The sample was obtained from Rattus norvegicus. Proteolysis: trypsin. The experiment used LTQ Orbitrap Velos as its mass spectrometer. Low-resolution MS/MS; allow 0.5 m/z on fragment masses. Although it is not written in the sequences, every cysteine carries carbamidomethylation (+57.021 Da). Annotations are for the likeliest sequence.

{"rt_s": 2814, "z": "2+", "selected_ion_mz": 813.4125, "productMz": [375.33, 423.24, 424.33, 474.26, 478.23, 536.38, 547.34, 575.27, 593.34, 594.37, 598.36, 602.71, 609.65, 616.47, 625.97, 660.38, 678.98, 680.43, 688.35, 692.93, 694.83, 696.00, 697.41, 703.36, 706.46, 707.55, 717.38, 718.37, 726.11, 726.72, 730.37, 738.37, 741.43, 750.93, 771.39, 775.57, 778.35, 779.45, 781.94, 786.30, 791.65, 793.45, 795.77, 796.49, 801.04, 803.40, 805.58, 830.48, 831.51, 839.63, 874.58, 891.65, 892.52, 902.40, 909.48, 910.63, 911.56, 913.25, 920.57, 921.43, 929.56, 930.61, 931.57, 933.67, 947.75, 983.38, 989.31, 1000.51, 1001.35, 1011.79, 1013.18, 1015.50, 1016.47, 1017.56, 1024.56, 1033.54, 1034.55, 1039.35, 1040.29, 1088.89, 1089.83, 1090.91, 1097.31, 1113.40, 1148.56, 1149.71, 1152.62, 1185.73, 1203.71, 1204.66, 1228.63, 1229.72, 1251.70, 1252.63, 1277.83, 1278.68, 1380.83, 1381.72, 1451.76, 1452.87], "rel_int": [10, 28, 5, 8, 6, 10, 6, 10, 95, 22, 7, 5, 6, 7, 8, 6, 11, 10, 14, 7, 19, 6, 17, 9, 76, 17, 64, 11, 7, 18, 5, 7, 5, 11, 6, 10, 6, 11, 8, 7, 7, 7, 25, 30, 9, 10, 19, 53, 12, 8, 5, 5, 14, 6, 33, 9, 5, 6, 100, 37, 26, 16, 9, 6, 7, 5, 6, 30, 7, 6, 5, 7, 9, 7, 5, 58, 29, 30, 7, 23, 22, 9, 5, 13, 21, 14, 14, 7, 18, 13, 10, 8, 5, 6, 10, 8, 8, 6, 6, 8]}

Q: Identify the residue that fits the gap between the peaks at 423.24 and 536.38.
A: Gap of 113.14 observed, consistent with residue mass 113.08 for leucine or isoleucine (L/I).

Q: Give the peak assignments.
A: y8 920.57, y5 or b5 593.34, y6 or b6 706.46, y9 or b9 1033.54, y8 iso1 921.43, y3 423.24, y10 1148.56, y7 805.58, b11 1203.71, y10 iso1 1149.71, b6-H2O 688.35, b11 iso1 1204.66, b7-H2O 803.40, y11 1277.83, y4 536.38, y12++ 703.36, b9-NH3 1016.47, y11 iso1 1278.68, b9-NH3 iso1 1017.56, b11-H2O 1185.73, b13 1451.76, b4 478.23, b8-H2O 902.40, y3 iso1 424.33

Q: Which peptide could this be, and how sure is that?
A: YGQEDIDVIGLTFR
Assignment confidence: secure

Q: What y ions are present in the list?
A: y3, y4, y7, y8, y10, y11 and y12.